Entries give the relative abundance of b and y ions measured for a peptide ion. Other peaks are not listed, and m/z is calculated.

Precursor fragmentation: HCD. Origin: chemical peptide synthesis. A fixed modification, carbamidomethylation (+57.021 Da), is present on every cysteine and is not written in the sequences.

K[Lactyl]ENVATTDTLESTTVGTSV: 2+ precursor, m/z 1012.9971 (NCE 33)
x=1274.611 y=117 b11
x=1145.568 y=87 b10
x=1032.484 y=280 b9
x=931.437 y=148 b8
x=880.426 y=66 y9
x=816.410 y=80 b7
x=715.362 y=208 b6
x=637.809 y=141 b11++
x=614.314 y=295 b5
x=573.288 y=74 b10++
x=563.304 y=100 y6
x=543.277 y=676 b4
x=516.746 y=256 b9++
x=462.256 y=144 y5
x=444.209 y=636 b3
x=363.187 y=89 y4
x=330.166 y=1000 b2
x=306.166 y=58 y3
x=205.118 y=602 y2
x=118.086 y=41 y1

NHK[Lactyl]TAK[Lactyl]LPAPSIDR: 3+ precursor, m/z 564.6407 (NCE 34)
x=937.510 y=139 b7
x=868.489 y=49 y8
x=824.426 y=354 b6
x=755.405 y=1000 y7
x=658.352 y=132 y6
x=624.310 y=155 b5
x=587.315 y=725 y5
x=553.273 y=85 b4
x=517.785 y=12 b8++
x=490.262 y=87 y4
x=469.259 y=13 b7++
x=452.225 y=155 b3
x=412.717 y=89 b6++
x=403.230 y=22 y3
x=378.206 y=65 y7++
x=329.680 y=8 y6++
x=294.161 y=167 y5++
x=290.146 y=36 y2
x=252.109 y=117 b2
x=175.119 y=236 y1

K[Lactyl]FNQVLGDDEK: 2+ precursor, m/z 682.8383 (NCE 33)
x=1164.553 y=304 y10
x=1017.485 y=953 y9
x=903.442 y=182 y8
x=775.383 y=469 y7
x=689.362 y=118 b5
x=676.315 y=1000 y6
x=590.293 y=225 b4
x=563.231 y=852 y5
x=506.209 y=116 y4
x=462.235 y=293 b3
x=391.182 y=213 y3
x=348.192 y=407 b2
x=276.155 y=307 y2
x=147.113 y=224 y1

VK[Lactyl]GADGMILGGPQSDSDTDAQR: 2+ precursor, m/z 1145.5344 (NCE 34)
x=1446.646 y=1000 y14
x=1333.562 y=942 y13
x=1219.519 y=475 y11
x=792.348 y=398 y7
x=731.339 y=446 b7
x=590.289 y=365 y5
x=374.215 y=505 y3

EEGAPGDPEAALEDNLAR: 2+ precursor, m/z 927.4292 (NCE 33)
x=1467.707 y=347 y14
x=1370.655 y=86 y13
x=1313.633 y=73 y12
x=1198.606 y=1000 y11
x=1101.553 y=78 y10
x=972.511 y=241 y9
x=901.474 y=271 y8
x=830.437 y=222 y7
x=734.357 y=286 y14++
x=717.353 y=155 y6
x=599.807 y=112 y11++
x=588.310 y=107 y5
x=473.283 y=203 y4
x=387.151 y=55 b4
x=316.114 y=146 b3
x=259.092 y=48 b2
x=246.156 y=37 y2
x=175.119 y=112 y1

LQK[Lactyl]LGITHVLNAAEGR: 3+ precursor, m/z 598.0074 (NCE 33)
x=1237.665 y=231 y12
x=1067.559 y=408 y10
x=966.512 y=355 y9
x=829.453 y=625 y8
x=775.936 y=746 y14++
x=730.384 y=1000 y7
x=675.878 y=521 y13++
x=619.336 y=465 y12++
x=617.300 y=539 y6
x=590.825 y=62 y11++
x=534.283 y=219 y10++
x=503.257 y=156 y5
x=483.759 y=233 y9++
x=482.285 y=43 b8++
x=442.266 y=330 b3
x=432.220 y=113 y4
x=361.183 y=65 y3
x=242.150 y=376 b2
x=232.140 y=171 y2
x=175.119 y=262 y1

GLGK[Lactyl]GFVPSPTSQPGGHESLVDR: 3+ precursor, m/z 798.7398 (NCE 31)
x=1281.618 y=4 y12
x=1194.586 y=4 y11
x=1066.528 y=259 y10
x=1012.546 y=3 b10
x=1003.503 y=4 b20++
x=983.984 y=50 y19++
x=969.475 y=61 y9
x=915.493 y=12 b9
x=912.453 y=58 y8
x=903.444 y=4 b18++
x=881.940 y=171 y17++
x=855.432 y=42 y7
x=832.405 y=1000 y16++
x=783.879 y=177 y15++
x=740.363 y=700 y14++
x=731.409 y=142 b7
x=718.373 y=100 y6
x=691.837 y=19 y13++
x=641.313 y=53 y12++
x=632.340 y=99 b6
x=600.817 y=1 b12++
x=597.797 y=24 y11++
x=589.330 y=122 y5
x=533.767 y=229 y10++
x=502.298 y=54 y4
x=485.272 y=58 b5
x=458.250 y=6 b9++
x=456.730 y=14 y8++
x=428.250 y=157 b4
x=414.734 y=5 b8++
x=389.214 y=58 y3
x=290.146 y=87 y2
x=228.134 y=84 b3
x=195.111 y=5 y3++
x=175.119 y=327 y1
x=171.113 y=304 b2

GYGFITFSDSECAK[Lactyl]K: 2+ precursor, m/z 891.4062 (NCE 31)
x=1504.699 y=98 y12
x=996.430 y=30 y8
x=988.441 y=129 b9
x=909.398 y=141 y7
x=873.414 y=142 b8
x=862.895 y=107 y14++
x=498.719 y=36 y8++
x=425.182 y=561 b4
x=418.266 y=212 y3
x=347.229 y=566 y2
x=278.114 y=1000 b3
x=221.092 y=499 b2
x=147.113 y=815 y1